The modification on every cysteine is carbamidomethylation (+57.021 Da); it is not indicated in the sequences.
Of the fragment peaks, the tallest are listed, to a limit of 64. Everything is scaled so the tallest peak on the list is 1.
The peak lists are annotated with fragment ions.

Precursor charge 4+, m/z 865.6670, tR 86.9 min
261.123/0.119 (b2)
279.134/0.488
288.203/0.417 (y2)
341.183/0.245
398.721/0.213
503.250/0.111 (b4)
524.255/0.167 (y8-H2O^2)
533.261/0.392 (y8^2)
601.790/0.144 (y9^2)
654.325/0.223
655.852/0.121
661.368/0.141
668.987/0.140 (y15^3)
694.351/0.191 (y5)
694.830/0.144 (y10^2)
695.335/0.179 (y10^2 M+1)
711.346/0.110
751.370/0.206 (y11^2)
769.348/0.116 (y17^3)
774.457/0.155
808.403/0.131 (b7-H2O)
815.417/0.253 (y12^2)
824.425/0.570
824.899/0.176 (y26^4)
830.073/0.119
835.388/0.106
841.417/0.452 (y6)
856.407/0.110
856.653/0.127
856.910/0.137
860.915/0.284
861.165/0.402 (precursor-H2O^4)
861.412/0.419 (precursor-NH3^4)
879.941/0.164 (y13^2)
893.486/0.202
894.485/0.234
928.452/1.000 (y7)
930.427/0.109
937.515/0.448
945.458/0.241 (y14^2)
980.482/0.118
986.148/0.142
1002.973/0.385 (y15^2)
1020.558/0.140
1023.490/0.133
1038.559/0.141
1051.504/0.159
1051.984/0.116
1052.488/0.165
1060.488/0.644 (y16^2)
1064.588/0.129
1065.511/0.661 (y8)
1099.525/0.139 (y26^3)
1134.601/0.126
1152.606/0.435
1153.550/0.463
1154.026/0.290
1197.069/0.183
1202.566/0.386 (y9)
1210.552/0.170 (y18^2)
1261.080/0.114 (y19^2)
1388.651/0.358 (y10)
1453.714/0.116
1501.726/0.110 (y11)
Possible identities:
1. YPIEH[+15.9949]GIITNWDDMEKIWHHSFYNELR (prob. 75%)
2. YPIEHGIITNW[+15.9949]DDMEKIWHHSFYNELR (prob. 15%)
Positional isomers that this scan does not fully resolve.

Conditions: This one is from Homo sapiens. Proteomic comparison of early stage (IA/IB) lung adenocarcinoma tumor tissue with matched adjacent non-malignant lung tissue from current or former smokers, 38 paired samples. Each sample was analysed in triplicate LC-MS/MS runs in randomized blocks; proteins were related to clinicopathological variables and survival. The sample: material: lung tissue; clinical group: lung adenocarcinoma tumor; method: nanoLC-MS/MS, Q Exactive Plus, data-dependent, label-free. The sample was digested using trypsin. Precursors were fragmented using HCD.